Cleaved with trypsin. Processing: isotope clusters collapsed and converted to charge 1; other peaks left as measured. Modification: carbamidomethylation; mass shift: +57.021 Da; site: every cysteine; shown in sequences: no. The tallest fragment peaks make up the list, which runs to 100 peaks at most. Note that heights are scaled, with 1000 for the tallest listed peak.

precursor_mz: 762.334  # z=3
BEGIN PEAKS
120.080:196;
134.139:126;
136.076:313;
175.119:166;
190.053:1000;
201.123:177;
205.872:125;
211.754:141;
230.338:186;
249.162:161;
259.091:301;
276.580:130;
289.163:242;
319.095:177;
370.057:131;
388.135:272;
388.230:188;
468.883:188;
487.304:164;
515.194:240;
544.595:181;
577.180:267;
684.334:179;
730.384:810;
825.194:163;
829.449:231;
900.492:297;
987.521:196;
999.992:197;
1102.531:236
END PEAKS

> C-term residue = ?
R (arginine).

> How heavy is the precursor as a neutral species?
With 1.00728 as the proton mass, (m/z − 1.00728) × 3 = 2283.980 Da.

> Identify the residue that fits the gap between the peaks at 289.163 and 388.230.
With a residue mass of 99.068, valine (V) matches the gap of 99.067.

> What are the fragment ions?
175.119 -> y1 +R | 289.163 -> y2 +N | 388.230 -> y3 +V | 487.304 -> y4 +V | 730.384 -> y6 +NE | 829.449 -> y7 +V | 900.492 -> y8 +A | 987.521 -> y9 +S | 190.053 -> b1 +(+42.01)-M(+15.99) | 319.095 -> b2 +E | 577.180 -> b4 +EE | 259.091 -> EE internal | 388.135 -> EEE internal | 136.076 -> imm(Y)

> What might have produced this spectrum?
(+42.01)-M(+15.99)EEEYIDSQDSAVNEVVNR
Reliability: confident
Other candidates: none